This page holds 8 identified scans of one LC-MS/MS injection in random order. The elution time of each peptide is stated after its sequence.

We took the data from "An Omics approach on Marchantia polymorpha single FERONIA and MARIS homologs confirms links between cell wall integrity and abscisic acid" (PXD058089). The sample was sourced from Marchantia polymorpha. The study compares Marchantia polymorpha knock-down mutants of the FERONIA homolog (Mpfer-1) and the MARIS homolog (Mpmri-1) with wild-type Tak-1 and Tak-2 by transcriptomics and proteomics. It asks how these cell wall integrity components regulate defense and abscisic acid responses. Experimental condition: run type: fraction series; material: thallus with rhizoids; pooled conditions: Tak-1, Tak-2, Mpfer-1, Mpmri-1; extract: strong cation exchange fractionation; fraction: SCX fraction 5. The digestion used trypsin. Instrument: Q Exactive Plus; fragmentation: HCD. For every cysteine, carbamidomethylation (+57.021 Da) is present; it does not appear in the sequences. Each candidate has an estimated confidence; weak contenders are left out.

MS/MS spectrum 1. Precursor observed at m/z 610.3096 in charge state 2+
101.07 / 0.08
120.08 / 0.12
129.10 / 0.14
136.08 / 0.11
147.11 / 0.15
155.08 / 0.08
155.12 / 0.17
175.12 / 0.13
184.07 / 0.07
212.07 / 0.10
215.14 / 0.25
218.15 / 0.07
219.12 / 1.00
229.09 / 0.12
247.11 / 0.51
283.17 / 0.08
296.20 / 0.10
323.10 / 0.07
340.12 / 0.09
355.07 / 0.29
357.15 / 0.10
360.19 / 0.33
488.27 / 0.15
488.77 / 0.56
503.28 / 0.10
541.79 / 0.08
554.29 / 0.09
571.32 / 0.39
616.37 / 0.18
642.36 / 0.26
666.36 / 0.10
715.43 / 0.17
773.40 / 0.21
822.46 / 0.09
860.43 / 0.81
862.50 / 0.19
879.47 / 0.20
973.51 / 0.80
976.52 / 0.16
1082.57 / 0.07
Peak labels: internal PG = 155.08; y1 = 175.12; a2 = 219.12; b2 = 247.11; b3-64 = 296.20; b3 = 360.19; y5-17 = 554.29; y5 = 571.32; y6 = 642.36; y7 = 773.40; y8 = 860.43; y9 = 973.51
Proposed sequence: M[+15.9949]VLSMAPGLER - 99%
tR = 65.8 min

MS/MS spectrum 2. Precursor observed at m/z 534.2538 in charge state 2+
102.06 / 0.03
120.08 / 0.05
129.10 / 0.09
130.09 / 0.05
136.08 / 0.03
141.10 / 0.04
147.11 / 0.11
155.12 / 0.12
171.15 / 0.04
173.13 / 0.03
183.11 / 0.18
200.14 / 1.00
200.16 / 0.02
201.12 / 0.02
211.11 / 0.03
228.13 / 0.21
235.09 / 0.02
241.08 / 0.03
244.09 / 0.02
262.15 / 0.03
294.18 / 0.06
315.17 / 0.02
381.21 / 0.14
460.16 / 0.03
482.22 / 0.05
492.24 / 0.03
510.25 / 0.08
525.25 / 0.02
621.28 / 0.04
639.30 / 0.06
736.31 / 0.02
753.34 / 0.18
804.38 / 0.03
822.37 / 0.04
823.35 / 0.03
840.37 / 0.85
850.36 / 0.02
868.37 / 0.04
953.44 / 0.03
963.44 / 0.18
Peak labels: immonium E = 102.06; immonium F = 120.08; y1-18 = 129.10; y1-17 = 130.09; y1 = 147.11; internal LS-28 = 173.13; internal LS-18 = 183.11; a2 = 200.14; internal LS = 201.12; b2-17 = 211.11; b2 = 228.13; internal NE = 244.09; y2 = 294.18; b3 = 315.17; y3 = 381.21; internal SNEE = 460.16; y4-18 = 492.24; y4 = 510.25; precursor-18(2+) = 525.25; y5-18 = 621.28; y5 = 639.30; y6-17 = 736.31; y6 = 753.34; y7-18 = 822.37; y7-17 = 823.35; y7 = 840.37
Proposed sequence: NLSNEESFK - 99%
tR = 32.0 min

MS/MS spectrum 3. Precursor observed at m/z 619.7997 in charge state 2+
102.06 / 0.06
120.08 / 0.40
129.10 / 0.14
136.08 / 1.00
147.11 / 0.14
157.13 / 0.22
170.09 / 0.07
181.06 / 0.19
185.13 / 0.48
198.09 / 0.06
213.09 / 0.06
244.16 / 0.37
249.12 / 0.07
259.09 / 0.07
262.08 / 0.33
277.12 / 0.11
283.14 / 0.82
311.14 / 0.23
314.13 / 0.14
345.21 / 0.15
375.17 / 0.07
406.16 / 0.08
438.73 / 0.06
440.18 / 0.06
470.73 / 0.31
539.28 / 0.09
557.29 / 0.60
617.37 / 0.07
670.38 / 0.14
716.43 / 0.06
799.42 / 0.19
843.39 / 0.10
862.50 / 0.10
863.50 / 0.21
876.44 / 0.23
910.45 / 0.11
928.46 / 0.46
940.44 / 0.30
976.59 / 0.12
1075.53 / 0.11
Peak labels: immonium E = 102.06; immonium F = 120.08; y1-18 = 129.10; immonium Y = 136.08; y1 = 147.11; internal PD = 213.09; y2 = 244.16; internal FE-28 = 249.12; internal EE = 259.09; internal FE = 277.12; a2 = 283.14; b2 = 311.14; internal PDT = 314.13; y3 = 345.21; internal FEE = 406.16; b3 = 440.18; y5-18 = 539.28; y5 = 557.29; y6 = 670.38; y7 = 799.42; y8-18 = 910.45; y8 = 928.46; y9 = 1075.53
Proposed sequence: YFEEIPDTPK - 99%
tR = 63.6 min

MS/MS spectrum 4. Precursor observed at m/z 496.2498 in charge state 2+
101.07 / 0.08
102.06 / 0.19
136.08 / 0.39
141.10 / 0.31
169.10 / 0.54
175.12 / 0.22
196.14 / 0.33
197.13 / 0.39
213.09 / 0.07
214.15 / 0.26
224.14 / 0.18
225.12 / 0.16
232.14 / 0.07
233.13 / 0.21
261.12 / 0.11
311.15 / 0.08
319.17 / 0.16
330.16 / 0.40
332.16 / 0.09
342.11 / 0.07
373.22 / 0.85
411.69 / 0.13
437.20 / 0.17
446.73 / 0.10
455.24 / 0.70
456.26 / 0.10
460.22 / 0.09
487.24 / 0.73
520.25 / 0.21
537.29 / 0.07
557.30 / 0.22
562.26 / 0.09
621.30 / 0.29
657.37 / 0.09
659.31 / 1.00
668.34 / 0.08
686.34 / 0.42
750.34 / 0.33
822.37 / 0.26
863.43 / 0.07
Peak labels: a1 = 101.07; immonium E = 102.06; y1 = 175.12; a2 = 214.15; b2-18 = 224.14; b2-17 = 225.12; y5(2+) = 311.15; y3 = 373.22; y4-64 = 456.26; precursor-18(2+) = 487.24; y4 = 520.25; y5-64 = 557.30; y5 = 621.30; y6-64 = 686.34; y6 = 750.34; y7 = 863.43
Proposed sequence: QLETM[+15.9949]PTR - 99%
Probable co-eluting peptide: APYPQDSGR/2 at m/z 495.74, with b2 = 169.10; y2 = 232.14; y3 = 319.17; b3 = 332.16; y5 = 562.26; y6 = 659.31; y7 = 822.37
tR = 17.3 min

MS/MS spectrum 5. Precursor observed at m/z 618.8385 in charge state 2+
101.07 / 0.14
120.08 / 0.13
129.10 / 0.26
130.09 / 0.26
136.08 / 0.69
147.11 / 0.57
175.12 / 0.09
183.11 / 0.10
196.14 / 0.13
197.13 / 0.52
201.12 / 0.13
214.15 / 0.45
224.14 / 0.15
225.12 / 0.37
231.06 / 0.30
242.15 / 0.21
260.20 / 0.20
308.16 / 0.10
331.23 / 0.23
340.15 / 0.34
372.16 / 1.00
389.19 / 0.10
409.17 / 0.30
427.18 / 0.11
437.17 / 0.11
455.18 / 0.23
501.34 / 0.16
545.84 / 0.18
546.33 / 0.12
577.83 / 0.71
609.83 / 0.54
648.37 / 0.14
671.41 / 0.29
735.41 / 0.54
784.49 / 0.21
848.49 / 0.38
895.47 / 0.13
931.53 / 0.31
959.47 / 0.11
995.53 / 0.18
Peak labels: a1 = 101.07; y1-18 = 129.10; y1-17 = 130.09; y1 = 147.11; internal LS-18 = 183.11; internal LS = 201.12; a2 = 214.15; b2-18 = 224.14; b2-17 = 225.12; b2 = 242.15; y2 = 260.20; y3 = 331.23; b3-17 = 372.16; b3 = 389.19; y5 = 501.34; precursor-18(2+) = 609.83; y6 = 648.37; y7-64 = 671.41; y7 = 735.41; y8-64 = 784.49; y8 = 848.49; y9-64 = 931.53; b9-18 = 959.47; y9 = 995.53
Proposed sequence: QLM[+15.9949]LSM[+15.9949]GLAIK - 99%
tR = 72.6 min

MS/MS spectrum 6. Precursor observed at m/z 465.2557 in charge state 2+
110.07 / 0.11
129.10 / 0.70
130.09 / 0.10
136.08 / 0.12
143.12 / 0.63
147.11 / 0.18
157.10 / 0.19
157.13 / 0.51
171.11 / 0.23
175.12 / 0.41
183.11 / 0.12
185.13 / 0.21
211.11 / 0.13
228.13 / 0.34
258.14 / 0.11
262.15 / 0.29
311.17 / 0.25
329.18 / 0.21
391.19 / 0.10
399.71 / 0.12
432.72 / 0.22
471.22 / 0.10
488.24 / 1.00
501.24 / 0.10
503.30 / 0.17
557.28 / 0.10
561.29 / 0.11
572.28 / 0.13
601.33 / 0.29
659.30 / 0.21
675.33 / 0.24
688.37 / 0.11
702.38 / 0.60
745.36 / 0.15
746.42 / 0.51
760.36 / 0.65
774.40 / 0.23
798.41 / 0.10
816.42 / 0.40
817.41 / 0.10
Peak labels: y1 = 175.12; b2-17 = 211.11; b2 = 228.13; y2 = 262.15; b3-18 = 311.17; b3 = 329.18; y7-18(2+) = 399.71; y4-17 = 471.22; y4 = 488.24; y5 = 601.33; y6 = 702.38; y7-18 = 798.41; y7 = 816.42
Proposed sequence: INTLPESR - 99%
tR = 29.1 min

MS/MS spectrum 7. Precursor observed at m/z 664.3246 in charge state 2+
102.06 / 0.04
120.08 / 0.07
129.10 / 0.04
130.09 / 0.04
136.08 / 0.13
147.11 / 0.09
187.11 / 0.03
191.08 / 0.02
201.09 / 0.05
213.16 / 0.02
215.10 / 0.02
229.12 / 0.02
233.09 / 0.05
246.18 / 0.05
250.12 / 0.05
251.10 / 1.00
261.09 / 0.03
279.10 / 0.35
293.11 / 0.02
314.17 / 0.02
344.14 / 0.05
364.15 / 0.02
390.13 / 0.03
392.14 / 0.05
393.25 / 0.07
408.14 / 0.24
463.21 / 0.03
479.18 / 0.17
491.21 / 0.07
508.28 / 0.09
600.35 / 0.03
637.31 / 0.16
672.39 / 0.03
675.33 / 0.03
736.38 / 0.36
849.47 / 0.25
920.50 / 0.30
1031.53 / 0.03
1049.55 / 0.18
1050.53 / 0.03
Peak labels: immonium E = 102.06; immonium F = 120.08; y1-18 = 129.10; y1-17 = 130.09; immonium Y = 136.08; y1 = 147.11; internal EA = 201.09; internal IV = 213.16; internal VE = 229.12; y2 = 246.18; a2 = 251.10; b2-18 = 261.09; b2 = 279.10; internal YE = 293.11; internal EAI = 314.17; internal VED = 344.14; internal YEA = 364.15; b3-18 = 390.13; internal EDF = 392.14; y3 = 393.25; b3 = 408.14; b4 = 479.18; internal VEDF = 491.21; y4 = 508.28; y5 = 637.31; y6 = 736.38; y7 = 849.47; y8 = 920.50; y9-18 = 1031.53; y9 = 1049.55
Proposed sequence: DYEAIVEDFVK - 99%
tR = 90.8 min

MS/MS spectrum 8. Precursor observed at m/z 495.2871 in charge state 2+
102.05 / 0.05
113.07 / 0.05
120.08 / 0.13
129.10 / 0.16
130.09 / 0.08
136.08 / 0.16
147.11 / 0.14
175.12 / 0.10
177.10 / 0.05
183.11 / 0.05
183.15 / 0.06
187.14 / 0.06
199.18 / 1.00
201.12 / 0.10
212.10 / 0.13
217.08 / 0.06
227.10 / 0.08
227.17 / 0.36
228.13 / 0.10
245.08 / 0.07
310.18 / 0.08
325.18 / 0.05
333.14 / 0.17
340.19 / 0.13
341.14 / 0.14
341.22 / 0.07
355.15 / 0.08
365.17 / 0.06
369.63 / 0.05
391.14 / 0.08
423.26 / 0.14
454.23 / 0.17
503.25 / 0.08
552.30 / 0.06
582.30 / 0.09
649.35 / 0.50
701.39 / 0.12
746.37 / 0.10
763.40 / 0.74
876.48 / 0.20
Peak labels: immonium E = 102.05; y1-18 = 129.10; y1-17 = 130.09; immonium Y = 136.08; y1 = 147.11; a2 = 199.18; internal NP = 212.10; internal PE = 227.10; b2 = 227.17; internal LN = 228.13; y2 = 310.18; y5(2+) = 325.18; internal PEL = 340.19; internal NPE = 341.14; b3 = 341.22; y3 = 423.26; internal LNPE = 454.23; internal PELY = 503.25; y4 = 552.30; y5 = 649.35; y6-17 = 746.37; y6 = 763.40; y7 = 876.48
Proposed sequence: LLNPELYK - 99%
tR = 58.0 min